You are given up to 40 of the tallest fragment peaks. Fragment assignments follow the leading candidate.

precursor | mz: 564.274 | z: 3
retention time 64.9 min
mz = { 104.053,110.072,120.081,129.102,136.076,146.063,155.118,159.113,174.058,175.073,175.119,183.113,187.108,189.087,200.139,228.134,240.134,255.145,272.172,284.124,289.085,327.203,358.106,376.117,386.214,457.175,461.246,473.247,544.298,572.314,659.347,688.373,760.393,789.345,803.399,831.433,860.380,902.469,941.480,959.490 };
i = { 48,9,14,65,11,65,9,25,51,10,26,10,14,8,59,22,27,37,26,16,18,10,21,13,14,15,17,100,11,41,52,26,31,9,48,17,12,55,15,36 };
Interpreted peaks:
  175.119 y1 +R
  272.172 y2 +P
  386.214 y3 +N
  473.247 y4 +S
  572.314 y5 +V
  659.347 y6 +S
  760.393 y7 +T
  831.433 y8 +A
  902.469 y9 +A
  959.490 y10 +G
  544.298 y11 2+ +K
  174.058 b1 +[Acetyl]-M
  289.085 b2 +D
  376.117 b3 +S
  789.345 b7
  860.380 b8 +A
  255.145 y2-NH3
  941.480 y10-H2O
  358.106 b3-H2O
  457.175 b4-H2O
  146.063 a1
  159.113 int. SV-CO
  187.108 int. SV
  189.087 int. TS
  104.053 immonium M
Rank 1: [Acetyl]-MDSVEKGAATSVSNPR
Confidence: 0.99
PTMs: acetylation on the N-terminus | Molecular formula: C68H115N21O27S | Calculated mass: 1689.7992 Da | Backbone bonds with an ion: 14 of 15 | Species: Homo sapiens | Observed mass: 1689.800 Da | Residues the ladder does not order: V4-E5

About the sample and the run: Organism(s): Homo sapiens. Sample conditions: material: peripheral blood mononuclear cells; treatment: inflammatory stimulation; extract: nuclear proteins; method: Q Exactive LC-MS/MS. The peptides result from digestion with trypsin. Frag. method: HCD.